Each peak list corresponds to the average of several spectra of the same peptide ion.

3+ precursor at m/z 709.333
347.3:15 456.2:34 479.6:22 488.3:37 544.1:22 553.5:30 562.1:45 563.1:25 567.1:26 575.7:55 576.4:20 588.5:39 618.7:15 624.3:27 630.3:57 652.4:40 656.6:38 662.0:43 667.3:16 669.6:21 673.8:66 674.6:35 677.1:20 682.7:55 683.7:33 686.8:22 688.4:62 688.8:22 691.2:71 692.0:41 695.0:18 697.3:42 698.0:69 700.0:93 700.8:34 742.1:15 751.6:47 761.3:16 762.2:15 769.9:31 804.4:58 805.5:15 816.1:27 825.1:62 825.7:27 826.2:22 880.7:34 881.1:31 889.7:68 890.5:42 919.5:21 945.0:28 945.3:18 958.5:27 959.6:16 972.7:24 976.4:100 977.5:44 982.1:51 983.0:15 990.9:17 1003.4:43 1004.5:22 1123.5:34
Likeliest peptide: YGQEFHQIM(+15.99)GDTDIQSIK (prob. 0.99)
Modifications: oxidation on M9
Elemental formula: C92H140N24O32S
Backbone bonds with an ion: 13 of 17
Species: Schizosaccharomyces pombe
Residues the ladder does not order: G2-Q3, T12-D13, I14-Q15, S16-I17
Peak labels:
347.3,y3
562.1,y10^2+
575.7,b9^2+
588.5,y5
618.7,y11^2+
662.0,b11^2+
682.7,y12^2+
751.6,y13^2+
769.9,b13^2+
804.4,y7
805.5,y7 13C
816.1,y14-H2O^2+
825.1,y14^2+
889.7,y15^2+
919.5,y8
976.4,y9
977.5,y9 13C
982.1,y17^2+
990.9,b17^2+
1003.4,b8
1004.5,b8 13C
1123.5,y10

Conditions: Organism(s): Schizosaccharomyces pombe. Fragmentation was carried out by CID. Fragment m/z values are accurate only to about 0.5.